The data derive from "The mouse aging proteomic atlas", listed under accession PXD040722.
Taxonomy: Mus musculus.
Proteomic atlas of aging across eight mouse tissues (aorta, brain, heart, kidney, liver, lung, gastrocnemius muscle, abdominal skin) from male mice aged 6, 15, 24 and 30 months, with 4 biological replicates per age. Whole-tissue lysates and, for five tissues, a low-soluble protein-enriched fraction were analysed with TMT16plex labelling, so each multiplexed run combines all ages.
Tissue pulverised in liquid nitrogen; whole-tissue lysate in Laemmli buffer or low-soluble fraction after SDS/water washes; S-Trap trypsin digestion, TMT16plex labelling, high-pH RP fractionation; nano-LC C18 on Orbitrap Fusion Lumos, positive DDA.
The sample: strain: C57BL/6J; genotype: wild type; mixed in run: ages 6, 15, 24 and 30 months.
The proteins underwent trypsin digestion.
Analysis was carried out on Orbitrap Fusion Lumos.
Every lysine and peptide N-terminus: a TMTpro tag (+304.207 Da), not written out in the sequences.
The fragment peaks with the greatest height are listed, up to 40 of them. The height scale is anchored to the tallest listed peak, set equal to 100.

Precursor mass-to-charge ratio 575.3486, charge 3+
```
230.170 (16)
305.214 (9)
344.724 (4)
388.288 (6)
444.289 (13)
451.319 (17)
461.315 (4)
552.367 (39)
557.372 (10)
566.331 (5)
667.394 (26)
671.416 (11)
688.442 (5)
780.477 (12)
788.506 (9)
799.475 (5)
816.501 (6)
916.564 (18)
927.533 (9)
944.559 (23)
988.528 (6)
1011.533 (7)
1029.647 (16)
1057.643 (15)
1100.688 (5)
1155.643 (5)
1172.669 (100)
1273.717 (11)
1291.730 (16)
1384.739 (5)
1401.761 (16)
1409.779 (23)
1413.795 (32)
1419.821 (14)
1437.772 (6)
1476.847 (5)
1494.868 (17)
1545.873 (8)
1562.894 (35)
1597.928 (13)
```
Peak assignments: 451.319 is y1 +K | 552.367 is y2 +T | 667.394 is y3 +D | 780.477 is y4 +L | 461.315 is b1 +R | 688.442 is b3 +IN | 344.724 is b3^2+ | 816.501 is b4 +Q | 944.559 is b5 +Q | 1057.643 is b6 +L | 1172.669 is b7 +D | 1273.717 is b8 +T | 557.372 is b2-NH3 | 671.416 is b3-NH3 | 799.475 is b4-NH3 | 927.533 is b5-NH3 | 1155.643 is b7-NH3 | 788.506 is a4 | 916.564 is a5 | 1029.647 is a6 | 305.214 is intact tag
Leading candidate: RINQQLDTK
Conf.: confident
Elemental formula: C62[13C]14H132N18[15N]4O22
Mass error: +0.1 ppm
Share of listed intensity explained: 59%
Cleavages seen: 7 of 8
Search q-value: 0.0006
Precursor neutral mass: 1723.024 Da
Order not fixed by the main ion series: I2-N3